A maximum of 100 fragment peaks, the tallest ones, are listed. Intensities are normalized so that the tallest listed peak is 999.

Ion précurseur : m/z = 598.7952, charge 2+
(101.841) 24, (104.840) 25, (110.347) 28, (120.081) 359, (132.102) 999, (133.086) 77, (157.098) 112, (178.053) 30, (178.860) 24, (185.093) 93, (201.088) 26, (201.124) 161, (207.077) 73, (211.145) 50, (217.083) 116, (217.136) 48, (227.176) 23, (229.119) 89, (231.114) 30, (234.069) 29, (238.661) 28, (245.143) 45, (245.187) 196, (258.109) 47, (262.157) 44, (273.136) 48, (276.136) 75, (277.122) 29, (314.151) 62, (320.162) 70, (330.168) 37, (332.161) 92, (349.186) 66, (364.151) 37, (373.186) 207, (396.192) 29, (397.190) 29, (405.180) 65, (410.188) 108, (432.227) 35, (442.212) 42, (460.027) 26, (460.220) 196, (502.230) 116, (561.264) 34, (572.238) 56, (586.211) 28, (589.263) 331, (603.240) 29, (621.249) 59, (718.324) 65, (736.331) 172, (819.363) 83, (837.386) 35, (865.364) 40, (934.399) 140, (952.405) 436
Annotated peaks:
- 132.102: y1
- 245.187: y2
- 185.093: b2
- 332.161: b3
- 460.220: b4
- 589.263: b5
- 736.331: b6
- 837.386: b7
- 952.405: b8
- 227.176: y2-H2O
- 314.151: b3-H2O
- 442.212: b4-H2O
- 572.238: b5-NH3
- 718.324: b6-H2O
- 819.363: b7-H2O
- 934.399: b8-H2O
- 157.098: a2
- 432.227: a4
- 561.264: a5
- 201.124: int. DL-CO
- 217.083: int. TD
- 229.119: int. DL
- 258.109: int. QE
- 276.136: int. FQ
- 330.168: int. TDL
- 364.151: int. FTD
- 373.186: int. PFQ
- 405.180: int. FQE
- 502.230: int. PFQE
- 120.081: Imm-F
Putative peptide: SPFQEFTDLL
Chance of being right: 0.99
Chemical formula: C56H81N11O18
Calculated mass: 1195.5761 Da
Precursor error: -0.2 ppm
Explained intensity: 80%
Cleavages seen: 8 of 9
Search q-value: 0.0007
Neutral mass: 1195.576 Da

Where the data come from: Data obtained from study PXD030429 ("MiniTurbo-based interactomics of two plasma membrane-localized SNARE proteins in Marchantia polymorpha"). Sample: Marchantia polymorpha. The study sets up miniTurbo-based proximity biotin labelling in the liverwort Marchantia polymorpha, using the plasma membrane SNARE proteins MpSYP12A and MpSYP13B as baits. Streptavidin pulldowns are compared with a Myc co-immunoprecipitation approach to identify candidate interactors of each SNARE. The protease used was trypsin. MS2 spectra: HCD, acquired on Q Exactive.